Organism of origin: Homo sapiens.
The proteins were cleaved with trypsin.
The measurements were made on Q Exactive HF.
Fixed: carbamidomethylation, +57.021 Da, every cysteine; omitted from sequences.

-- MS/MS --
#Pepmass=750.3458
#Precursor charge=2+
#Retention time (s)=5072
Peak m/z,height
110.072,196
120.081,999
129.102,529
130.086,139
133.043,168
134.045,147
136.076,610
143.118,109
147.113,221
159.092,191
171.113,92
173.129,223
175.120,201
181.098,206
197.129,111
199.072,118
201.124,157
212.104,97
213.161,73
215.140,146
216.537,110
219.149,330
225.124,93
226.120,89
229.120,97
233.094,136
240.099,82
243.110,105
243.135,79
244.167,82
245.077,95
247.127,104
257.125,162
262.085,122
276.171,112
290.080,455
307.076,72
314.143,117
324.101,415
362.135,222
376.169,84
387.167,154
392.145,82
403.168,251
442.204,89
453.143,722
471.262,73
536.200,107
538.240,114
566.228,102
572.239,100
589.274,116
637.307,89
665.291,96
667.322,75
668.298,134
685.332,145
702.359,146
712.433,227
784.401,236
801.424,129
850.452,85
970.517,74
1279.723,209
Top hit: ANQQFLVYCEID (confident)
Mods: only the fixed ones
Bond coverage: 9 of 11
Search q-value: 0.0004
Taxon: Homo sapiens
Precursor neutral mass: 1498.677 Da
Termini: one end was not made by the enzyme
Residues the ladder does not order: A1-Q3
Labelled peaks: 120.081 -> imm(F), 453.143 -> YCE internal, 136.076 -> imm(Y), 784.401 -> b7-NH3, 133.043 -> imm(C(cam)), 134.045 -> y1, 702.359 -> b6, 685.332 -> b6-NH3, 801.424 -> b7, 314.143 -> b3, 589.274 -> b5, 536.200 -> y4, 247.127 -> y2, 566.228 -> YCEI internal, 572.239 -> b5-NH3, 229.120 -> y2-H2O, 442.204 -> b4, 376.169 -> y3